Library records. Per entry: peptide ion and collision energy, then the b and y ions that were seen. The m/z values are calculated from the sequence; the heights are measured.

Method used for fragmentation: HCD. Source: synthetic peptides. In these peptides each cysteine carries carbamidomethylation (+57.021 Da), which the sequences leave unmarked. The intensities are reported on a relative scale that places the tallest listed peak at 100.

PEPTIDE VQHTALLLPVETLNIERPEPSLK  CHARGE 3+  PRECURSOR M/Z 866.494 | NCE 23
861.475 100 y15^2 / 918.017 36 y16^2
1117.144 36 y20^2 / 365.193 32 b3
974.559 32 y17^2 / 1031.101 32 y18^2
1066.620 32 y19^2 / 1185.673 27 y21^2
228.134 18 b2 / 466.241 18 b4
650.362 18 b6 / 763.446 18 b7
876.530 18 b8 / 444.282 14 y4
537.278 14 b5 / 147.113 5 y1
1077.599 5 b19^2

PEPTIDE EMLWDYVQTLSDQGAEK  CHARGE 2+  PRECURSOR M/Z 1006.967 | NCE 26
1076.522 100 y10 / 734.332 80 y7
948.463 68 y9 / 1175.590 51 y11
374.174 46 b3 / 1453.681 44 y13
847.416 40 y8 / 1338.654 39 y12
261.090 35 b2 / 820.384 32 y14^2
937.412 25 b7 / 647.299 24 y6
838.344 24 b6 / 404.214 22 y4
532.273 21 y5 / 675.281 16 b5
276.155 13 y2 / 560.254 13 b4
1065.471 12 b8 / 147.113 11 y1
876.926 7 y15^2 / 1639.760 6 y14

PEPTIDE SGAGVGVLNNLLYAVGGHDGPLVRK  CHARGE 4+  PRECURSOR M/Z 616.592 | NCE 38
669.441 100 y6 / 684.873 60 y13^2
603.341 59 y12^2 / 518.288 56 y10^2
1035.569 55 y10 / 567.823 53 y11^2
784.468 39 y7 / 741.415 31 y14^2
145.061 23 b2 / 273.119 23 b4
461.267 23 y8^2 / 869.448 21 b10
147.113 19 y1 / 528.278 18 b7
372.188 17 b5 / 1205.675 17 y12
1134.638 16 y11 / 921.526 14 y8
216.098 12 b3 / 303.214 12 y2
489.778 12 y9^2 / 429.209 11 b6
978.548 11 y9 / 612.419 9 y5
641.362 9 b8 / 1368.738 9 y13
755.405 8 b9 / 982.532 8 b11
797.957 5 y15^2 / 608.336 4 y17^3
968.542 4 y18^2

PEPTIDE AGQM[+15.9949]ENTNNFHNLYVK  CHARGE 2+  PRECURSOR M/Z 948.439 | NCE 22
875.386 100 b15^2 / 409.245 50 y3
636.372 41 y5 / 825.852 41 b14^2
246.181 32 y2 / 773.430 32 y6
820.380 32 y13^2 / 884.410 32 y14^2
1487.633 32 b13 / 1363.675 27 y11
1148.585 23 y9 / 1260.506 23 b11
1650.697 23 b14 / 522.329 18 y4
744.320 18 b13^2 / 920.499 18 y7
1034.542 18 y8 / 147.113 14 y1
533.202 14 b5 / 647.245 14 b6
912.920 14 y15^2 / 1123.447 14 b10
1249.632 14 y10 / 1492.718 14 y12
1749.765 14 b15 / 257.124 9 b3
404.160 9 b4 / 748.293 9 b7
862.336 9 b8 / 976.379 9 b9
1374.549 9 b12 / 1639.753 5 y13

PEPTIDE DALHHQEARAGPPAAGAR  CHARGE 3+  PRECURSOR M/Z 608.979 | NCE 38
694.861 100 y14^2 / 626.331 47 y13^2
763.390 31 y15^2 / 497.781 26 y11^2
175.119 12 y1 / 562.302 12 y12^2
542.305 11 y6 / 437.214 10 b4
767.416 10 y9 / 696.379 9 y8
639.357 8 y7 / 187.071 7 b2
320.182 4 y7^2 / 819.932 3 y16^2
374.215 2 y4 / 445.252 2 y5
462.262 2 y10^2 / 529.760 2 b9^2
574.273 2 b5 / 593.789 2 b11^2
702.332 2 b6 / 726.361 2 b14^2
790.390 2 b16^2 / 831.374 2 b7
271.656 1 y6^2 / 300.155 1 b3

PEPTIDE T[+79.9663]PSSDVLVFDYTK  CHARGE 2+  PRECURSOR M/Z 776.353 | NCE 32
673.319 100 y5 / 885.472 96 y7
772.388 80 y6 / 1186.599 55 y10
984.540 50 y8 / 411.224 49 y3
248.160 42 y2 / 1099.567 40 y9
1273.631 32 y11 / 147.113 30 y1
685.846 23 y12^2 / 1370.684 20 y12
279.074 13 b2